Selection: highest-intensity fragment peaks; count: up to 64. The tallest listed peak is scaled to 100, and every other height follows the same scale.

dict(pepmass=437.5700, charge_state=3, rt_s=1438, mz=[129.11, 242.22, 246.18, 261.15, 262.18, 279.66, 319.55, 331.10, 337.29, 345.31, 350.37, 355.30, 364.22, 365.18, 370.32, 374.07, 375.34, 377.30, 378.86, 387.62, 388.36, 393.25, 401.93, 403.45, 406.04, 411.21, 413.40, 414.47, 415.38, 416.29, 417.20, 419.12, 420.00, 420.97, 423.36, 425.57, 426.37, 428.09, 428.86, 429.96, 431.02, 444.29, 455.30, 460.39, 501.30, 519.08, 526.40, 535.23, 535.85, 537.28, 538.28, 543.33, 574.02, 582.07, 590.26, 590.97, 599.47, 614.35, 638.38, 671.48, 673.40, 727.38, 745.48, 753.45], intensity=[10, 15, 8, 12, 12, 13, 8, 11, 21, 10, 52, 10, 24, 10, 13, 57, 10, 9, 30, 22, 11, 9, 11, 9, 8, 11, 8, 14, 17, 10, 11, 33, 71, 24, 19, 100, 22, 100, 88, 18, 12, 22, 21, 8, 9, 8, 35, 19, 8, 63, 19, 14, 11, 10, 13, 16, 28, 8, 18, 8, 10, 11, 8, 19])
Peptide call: LKTSQDTYINK
ID confidence: confident
Chemical formula: C57H95N15O20
Theoretical neutral mass: 1309.6878 Da
Precursor error: +0.3 ppm
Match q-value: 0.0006
Taxon: Clostridioides difficile
Neutral mass: 1309.688 Da
Order taken from the database: T3-Q5, N10-K11
Peak labels:
537.28	y4
374.07	y3
599.47	y10^2
387.62	b7^2
337.29	b6^2
535.23	y9^2
753.45	y6
538.28	y4 iso1
638.38	y5
242.22	b2
279.66	b5^2
261.15	y2
129.11	y1-H2O
673.40	b6
377.30	y6^2
319.55	y5^2
413.40	b4-NH3

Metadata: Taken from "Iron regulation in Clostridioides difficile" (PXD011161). The analysed material came from Clostridioides difficile 050-P50-2011. Sample conditions: material: cells (cytoplasmic proteome); genotype: wild type; treatment: low iron; dose: 0.2 µM iron; time: exponential growth phase; medium: Clostridium difficile minimal medium (CDMM). Enzyme: trypsin. Acquisition details: instrument LTQ Orbitrap Elite, fragmentation CID. Fragments were measured at unit resolution, so match them within 0.5 m/z.